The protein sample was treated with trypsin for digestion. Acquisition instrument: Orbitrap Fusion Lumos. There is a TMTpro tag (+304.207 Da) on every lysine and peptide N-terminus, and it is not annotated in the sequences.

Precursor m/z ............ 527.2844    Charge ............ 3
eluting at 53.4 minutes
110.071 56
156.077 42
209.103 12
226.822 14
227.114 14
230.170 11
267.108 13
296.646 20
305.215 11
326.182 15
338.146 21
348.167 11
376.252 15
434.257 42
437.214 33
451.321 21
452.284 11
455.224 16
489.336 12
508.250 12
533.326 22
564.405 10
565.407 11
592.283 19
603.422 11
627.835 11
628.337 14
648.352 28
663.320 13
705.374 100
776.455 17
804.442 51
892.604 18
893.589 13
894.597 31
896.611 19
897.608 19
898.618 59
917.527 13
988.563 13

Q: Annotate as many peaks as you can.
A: 156.077 y1 +H, 227.114 y2 +A, 326.182 y3 +V, 455.224 y4 +E, 592.283 y5 +H, 296.646 y5^2, 663.320 y6 +A, 434.257 b1 +E, 533.326 b2 +V, 648.352 b3 +D, 705.374 b4 +G, 804.442 b5 +V, 917.527 b6 +L, 988.563 b7 +A, 627.835 b9^2 +HE, 209.103 y2-H2O, 437.214 y4-H2O, 267.108 int(HE), 338.146 int(AHE), 110.071 imm H, 305.215 cleaved tag, 628.337 b9^2 iso1

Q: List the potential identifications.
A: EVDGVLAHEVAH (near certain)

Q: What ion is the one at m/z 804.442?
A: You are looking at b5 at m/z 804.442, which corresponds to the first 5 residues (EVDGV), charge 1+.

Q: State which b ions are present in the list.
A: b1, b2, b3, b4, b5, b6, b7 and b9.

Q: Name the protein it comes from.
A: Protease HtpX homolog (htpX, Q6MNG9), residues 143 to 154.